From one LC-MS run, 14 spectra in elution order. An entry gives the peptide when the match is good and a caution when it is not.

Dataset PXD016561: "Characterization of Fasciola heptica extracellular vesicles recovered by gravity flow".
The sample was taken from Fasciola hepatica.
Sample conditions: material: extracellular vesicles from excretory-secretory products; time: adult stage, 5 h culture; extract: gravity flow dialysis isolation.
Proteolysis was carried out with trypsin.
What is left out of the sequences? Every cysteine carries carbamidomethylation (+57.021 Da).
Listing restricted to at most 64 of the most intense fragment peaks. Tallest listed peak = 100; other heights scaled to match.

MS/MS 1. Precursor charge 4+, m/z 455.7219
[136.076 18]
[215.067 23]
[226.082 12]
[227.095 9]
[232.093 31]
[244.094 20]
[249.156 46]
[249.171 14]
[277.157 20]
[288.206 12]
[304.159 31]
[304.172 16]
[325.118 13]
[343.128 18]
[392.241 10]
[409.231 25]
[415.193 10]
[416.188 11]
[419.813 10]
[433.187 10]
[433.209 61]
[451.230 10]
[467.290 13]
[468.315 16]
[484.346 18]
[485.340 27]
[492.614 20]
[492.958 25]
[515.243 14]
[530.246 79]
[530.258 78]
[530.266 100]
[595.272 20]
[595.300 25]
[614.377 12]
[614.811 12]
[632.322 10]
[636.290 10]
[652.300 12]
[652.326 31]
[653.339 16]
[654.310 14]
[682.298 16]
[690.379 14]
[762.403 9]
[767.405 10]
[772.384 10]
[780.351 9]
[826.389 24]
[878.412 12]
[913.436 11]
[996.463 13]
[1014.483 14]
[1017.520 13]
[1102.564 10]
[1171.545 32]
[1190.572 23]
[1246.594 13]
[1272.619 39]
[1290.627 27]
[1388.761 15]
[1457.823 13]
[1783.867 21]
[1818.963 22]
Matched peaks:
530.258	y_4
433.209	y_3
249.156	a_2
1272.619	b_12-H2O
1171.545	b_11-H2O
304.159	y_2
1290.627	b_12
277.157	b_2
136.076	immonium Y
515.243	y_14+++
415.193	y_3-H2O
Proposed sequence: YIADKHGM[+15.9949]LGSTPEER (40%) / YIADKHGM[+15.9949]IGSTPEER (20%)

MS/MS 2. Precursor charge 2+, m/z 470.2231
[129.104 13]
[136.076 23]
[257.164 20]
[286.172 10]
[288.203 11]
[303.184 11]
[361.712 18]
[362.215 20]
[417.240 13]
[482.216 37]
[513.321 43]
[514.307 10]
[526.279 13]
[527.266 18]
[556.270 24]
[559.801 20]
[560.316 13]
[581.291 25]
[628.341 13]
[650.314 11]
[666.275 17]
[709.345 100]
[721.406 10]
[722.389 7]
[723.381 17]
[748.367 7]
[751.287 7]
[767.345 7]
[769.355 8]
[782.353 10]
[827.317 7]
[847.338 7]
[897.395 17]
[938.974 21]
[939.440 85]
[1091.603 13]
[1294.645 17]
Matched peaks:
709.345	y_5
939.440	precursor
482.216	y_3
581.291	y_4
Proposed sequence: TEQVCFR (65%)

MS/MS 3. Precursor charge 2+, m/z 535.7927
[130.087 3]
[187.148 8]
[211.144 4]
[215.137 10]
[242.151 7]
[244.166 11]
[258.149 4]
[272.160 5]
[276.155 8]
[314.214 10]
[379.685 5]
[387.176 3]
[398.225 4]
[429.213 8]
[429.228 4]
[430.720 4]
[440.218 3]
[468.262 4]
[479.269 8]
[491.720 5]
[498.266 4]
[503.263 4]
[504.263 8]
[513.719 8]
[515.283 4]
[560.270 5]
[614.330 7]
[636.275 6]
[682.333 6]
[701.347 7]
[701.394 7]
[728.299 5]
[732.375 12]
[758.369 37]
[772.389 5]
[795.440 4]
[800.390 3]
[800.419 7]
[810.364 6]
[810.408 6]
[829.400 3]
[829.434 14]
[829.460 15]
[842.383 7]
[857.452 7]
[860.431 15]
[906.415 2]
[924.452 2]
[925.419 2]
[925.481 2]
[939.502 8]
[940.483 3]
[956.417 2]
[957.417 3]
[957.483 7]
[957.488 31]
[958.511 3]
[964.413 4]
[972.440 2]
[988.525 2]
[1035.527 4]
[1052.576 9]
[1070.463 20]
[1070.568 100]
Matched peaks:
1070.568	precursor
957.488	y_8
860.431	y_7
732.375	y_6
504.263	y_4
276.155	y_2
211.144	b_2
258.149	y_2-H2O
430.720	y_7++
130.087	y_1-NH3
924.452	b_8
Proposed sequence: LPQEVVEEK (80%)

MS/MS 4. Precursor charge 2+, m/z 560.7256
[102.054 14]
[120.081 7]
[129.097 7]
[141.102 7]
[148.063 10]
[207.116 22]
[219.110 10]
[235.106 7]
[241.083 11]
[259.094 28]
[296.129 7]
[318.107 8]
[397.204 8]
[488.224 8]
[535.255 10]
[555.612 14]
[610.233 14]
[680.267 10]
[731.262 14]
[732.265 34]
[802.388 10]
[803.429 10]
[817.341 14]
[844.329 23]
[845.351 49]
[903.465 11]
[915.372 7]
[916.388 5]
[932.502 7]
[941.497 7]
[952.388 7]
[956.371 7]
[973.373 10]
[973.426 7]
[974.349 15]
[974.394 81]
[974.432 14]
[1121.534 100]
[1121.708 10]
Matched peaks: none
Proposed sequence: no peptide assigned

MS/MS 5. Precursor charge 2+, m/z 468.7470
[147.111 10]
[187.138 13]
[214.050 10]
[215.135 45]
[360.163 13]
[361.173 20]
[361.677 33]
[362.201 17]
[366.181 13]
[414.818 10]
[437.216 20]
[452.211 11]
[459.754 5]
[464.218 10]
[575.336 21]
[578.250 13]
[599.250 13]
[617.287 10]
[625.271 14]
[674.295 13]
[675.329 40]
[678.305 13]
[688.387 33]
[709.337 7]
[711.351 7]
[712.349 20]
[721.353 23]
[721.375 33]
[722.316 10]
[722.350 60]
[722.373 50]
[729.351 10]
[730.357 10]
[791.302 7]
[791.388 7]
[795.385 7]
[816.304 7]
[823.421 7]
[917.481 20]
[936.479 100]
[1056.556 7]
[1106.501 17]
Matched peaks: none
Proposed sequence: unassigned

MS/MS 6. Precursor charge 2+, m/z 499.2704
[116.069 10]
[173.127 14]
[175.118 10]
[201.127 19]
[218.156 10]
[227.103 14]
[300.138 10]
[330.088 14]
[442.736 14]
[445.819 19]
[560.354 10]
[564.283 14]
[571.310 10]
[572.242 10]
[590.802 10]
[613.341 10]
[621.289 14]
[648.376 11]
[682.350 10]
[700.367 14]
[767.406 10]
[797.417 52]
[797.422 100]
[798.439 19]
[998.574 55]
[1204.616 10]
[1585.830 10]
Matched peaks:
797.417	y_7
173.127	a_2
442.736	y_8++
700.367	y_6
175.118	y_1
571.310	y_5
682.350	y_6-H2O
Proposed sequence: ISPEAPLDR (95%)
Order not shown by the fragments: A5-D8

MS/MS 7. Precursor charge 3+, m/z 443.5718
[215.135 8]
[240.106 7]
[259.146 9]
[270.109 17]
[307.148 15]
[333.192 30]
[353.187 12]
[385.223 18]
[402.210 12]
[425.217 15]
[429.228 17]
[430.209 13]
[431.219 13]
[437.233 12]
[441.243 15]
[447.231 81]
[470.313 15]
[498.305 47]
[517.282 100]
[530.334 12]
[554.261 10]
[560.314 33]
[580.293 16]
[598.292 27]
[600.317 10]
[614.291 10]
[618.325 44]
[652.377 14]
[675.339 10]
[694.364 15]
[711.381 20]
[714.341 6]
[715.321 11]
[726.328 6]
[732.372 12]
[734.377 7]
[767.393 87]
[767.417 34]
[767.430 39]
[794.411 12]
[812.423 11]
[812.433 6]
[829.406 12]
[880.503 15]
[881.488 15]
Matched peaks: none
Proposed sequence: unidentified

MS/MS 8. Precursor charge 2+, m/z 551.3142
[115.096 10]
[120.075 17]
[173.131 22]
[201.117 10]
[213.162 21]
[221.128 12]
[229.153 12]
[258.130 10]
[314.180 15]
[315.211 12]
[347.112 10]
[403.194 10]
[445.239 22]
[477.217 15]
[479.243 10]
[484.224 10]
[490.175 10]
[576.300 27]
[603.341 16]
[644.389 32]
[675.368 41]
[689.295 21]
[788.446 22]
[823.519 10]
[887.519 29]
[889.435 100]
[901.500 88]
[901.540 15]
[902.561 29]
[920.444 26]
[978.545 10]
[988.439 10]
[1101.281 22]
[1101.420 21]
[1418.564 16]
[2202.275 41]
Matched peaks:
675.368	y_6
887.519	y_8
576.300	y_5
788.446	y_7
Proposed sequence: VDVLVVDNTK (80%)

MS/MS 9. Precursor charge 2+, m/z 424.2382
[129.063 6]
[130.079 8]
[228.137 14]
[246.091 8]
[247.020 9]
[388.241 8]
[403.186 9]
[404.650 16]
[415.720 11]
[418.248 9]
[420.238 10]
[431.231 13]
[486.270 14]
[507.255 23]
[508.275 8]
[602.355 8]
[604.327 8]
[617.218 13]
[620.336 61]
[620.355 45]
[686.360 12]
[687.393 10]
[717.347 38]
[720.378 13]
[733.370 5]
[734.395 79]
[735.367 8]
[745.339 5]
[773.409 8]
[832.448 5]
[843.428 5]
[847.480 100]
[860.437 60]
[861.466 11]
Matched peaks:
734.395	y_6
620.336	y_5
717.347	y_6-NH3
507.255	y_4
228.137	b_2
415.720	precursor-NH3++
Proposed sequence: INLSCLK (50%)

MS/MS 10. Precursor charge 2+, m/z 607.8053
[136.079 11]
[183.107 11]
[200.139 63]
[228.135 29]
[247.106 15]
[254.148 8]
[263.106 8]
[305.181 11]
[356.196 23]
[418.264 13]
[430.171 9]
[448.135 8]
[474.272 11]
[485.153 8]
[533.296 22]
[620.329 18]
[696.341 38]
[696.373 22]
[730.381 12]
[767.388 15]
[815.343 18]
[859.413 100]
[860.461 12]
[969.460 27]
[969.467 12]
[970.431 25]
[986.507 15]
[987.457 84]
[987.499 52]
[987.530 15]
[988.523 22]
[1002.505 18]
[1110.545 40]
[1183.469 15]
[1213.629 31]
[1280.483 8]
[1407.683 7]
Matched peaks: none
Proposed sequence: not identified

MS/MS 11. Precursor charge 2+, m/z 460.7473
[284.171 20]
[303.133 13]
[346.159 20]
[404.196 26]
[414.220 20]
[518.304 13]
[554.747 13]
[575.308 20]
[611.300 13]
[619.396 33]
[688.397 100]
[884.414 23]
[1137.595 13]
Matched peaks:
688.397	y_6
575.308	y_5
Proposed sequence: TMLDLATR (80%)

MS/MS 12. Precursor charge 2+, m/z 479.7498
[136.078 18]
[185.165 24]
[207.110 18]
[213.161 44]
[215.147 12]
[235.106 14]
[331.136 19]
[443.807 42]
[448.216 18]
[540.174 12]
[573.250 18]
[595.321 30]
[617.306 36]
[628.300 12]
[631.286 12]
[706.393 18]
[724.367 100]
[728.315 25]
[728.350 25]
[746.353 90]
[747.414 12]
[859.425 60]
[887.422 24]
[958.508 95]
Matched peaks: none
Proposed sequence: none found

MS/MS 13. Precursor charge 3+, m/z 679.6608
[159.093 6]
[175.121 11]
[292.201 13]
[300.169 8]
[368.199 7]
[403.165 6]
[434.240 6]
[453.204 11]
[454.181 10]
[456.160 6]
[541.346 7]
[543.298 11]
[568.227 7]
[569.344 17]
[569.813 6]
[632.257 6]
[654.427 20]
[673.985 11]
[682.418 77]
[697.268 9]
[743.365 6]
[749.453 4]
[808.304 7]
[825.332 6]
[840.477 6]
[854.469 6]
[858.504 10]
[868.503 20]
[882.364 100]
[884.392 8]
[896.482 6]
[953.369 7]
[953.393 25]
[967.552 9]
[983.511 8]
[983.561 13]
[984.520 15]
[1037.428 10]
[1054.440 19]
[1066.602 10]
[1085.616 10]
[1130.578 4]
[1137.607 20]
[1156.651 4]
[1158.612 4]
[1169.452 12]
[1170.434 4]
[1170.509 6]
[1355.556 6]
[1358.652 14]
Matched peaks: none
Proposed sequence: unidentified

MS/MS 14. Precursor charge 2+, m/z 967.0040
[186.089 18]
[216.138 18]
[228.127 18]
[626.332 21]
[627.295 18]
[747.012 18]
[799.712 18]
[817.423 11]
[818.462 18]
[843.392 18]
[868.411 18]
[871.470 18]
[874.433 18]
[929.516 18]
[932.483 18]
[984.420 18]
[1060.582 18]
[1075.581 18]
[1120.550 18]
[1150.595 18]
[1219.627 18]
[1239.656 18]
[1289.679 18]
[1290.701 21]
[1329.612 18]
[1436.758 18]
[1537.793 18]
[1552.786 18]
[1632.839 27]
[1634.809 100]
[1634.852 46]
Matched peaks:
1634.809	y_15
626.332	b_6-H2O
186.089	b_2
1289.679	y_12
1436.758	y_13
1537.793	y_14
817.423	y_7
Proposed sequence: ANLPTFSQGSLLEDELAK (80%)